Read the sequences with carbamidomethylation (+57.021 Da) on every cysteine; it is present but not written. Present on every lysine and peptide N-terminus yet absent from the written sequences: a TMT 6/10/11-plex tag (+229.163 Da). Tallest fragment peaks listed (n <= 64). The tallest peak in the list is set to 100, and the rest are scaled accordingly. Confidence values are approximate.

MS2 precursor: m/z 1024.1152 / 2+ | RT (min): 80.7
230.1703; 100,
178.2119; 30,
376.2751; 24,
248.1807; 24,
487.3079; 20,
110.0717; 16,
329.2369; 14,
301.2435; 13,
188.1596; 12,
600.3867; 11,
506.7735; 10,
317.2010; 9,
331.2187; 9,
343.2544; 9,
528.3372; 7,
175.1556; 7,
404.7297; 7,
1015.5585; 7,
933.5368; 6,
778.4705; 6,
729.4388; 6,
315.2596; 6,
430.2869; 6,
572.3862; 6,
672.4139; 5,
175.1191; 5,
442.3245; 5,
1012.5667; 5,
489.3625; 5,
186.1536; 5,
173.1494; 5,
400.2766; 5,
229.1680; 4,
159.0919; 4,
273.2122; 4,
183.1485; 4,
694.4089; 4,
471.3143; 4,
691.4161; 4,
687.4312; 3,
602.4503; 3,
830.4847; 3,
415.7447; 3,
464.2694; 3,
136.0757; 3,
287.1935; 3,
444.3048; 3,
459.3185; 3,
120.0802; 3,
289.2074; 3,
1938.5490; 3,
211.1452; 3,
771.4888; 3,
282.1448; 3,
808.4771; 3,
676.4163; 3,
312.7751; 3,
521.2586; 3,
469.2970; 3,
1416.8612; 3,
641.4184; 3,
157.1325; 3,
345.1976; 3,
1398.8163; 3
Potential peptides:
- SLGIETAGGVMTVLIK, 0.70
- SLGLETAGGVMTVLIK, 0.25
Leucine and isoleucine cannot be told apart here.
Precursor neutral mass: 2046.216 Da
Explained peaks under the best match: 230.1703 tag ion, 376.2751 y(1), 487.3079 b(3), 600.3867 b(4), 317.2010 b(1), 1015.5585 b(9), 729.4388 b(5), 430.2869 b(2), 489.3625 y(2), 602.4503 y(3), 830.4847 b(6), 459.3185 a(3), 289.2074 a(1), 469.2970 b(3)-H2O

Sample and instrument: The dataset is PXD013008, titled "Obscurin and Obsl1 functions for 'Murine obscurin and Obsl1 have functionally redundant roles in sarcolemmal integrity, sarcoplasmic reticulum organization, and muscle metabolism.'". Sample species: Mus musculus. Sample conditions: run type: fraction series; material: soleus muscle. The peptides come from proteins digested with trypsin. Instrument and fragmentation method: LTQ Orbitrap Elite, HCD.